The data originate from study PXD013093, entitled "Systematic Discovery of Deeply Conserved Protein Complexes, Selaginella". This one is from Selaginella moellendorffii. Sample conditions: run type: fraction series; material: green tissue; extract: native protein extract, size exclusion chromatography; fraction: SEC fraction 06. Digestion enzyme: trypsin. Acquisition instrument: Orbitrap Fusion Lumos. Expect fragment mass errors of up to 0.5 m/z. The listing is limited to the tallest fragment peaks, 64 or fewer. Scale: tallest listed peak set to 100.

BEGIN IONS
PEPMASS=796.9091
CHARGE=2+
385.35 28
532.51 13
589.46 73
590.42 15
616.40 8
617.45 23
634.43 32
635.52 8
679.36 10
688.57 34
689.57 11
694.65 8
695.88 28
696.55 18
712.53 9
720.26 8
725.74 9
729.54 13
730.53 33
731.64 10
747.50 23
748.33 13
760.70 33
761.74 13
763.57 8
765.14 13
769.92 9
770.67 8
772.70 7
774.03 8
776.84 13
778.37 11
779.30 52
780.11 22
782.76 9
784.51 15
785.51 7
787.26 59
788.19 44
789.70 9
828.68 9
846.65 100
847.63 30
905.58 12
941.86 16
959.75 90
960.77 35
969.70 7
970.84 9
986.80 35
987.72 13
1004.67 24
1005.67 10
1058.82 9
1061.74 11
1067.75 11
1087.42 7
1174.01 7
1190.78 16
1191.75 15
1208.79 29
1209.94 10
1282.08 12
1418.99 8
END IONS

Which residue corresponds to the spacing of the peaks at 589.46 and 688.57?
Between the peaks lies a gap of 99.11, matching valine (V), for which the residue mass is 99.07.

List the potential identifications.
AFSDNVLGTVGM(ox)PLR (0.99)

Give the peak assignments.
385.35: y3+, 532.51: y4+, 589.46: y5+, 688.57: y6+, 789.70: y7+, 846.65: y8+, 959.75: y9+, 1058.82: y10+, 634.43: b6+, 747.50: b7+, 905.58: b9+, 1004.67: b10+, 1061.74: b11+, 1208.79: b12+, 1418.99: b14+, 772.70: y7-NH3+, 616.40: b6-H2O+, 617.45: b6-NH3+, 729.54: b7-H2O+, 730.53: b7-NH3+, 1190.78: b12-H2O+, 590.42: y5+ isotope, 635.52: b6+ isotope, 689.57: y6+ isotope, 731.64: b7-NH3+ isotope, 748.33: b7+ isotope, 847.63: y8+ isotope, 960.77: y9+ isotope, 1005.67: b10+ isotope, 1191.75: b12-H2O+ isotope, 1209.94: b12+ isotope

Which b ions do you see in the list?
b6, b7, b9, b10, b11, b12 and b14.

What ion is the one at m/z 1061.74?
It is b11+ at m/z 1061.74: the first 11 residues (AFSDNVLGTVG), charge 1+.

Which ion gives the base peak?
The peak at m/z 846.65 is the ion y8+, which here means the last 8 residues (GTVGMPLR), charge 1+.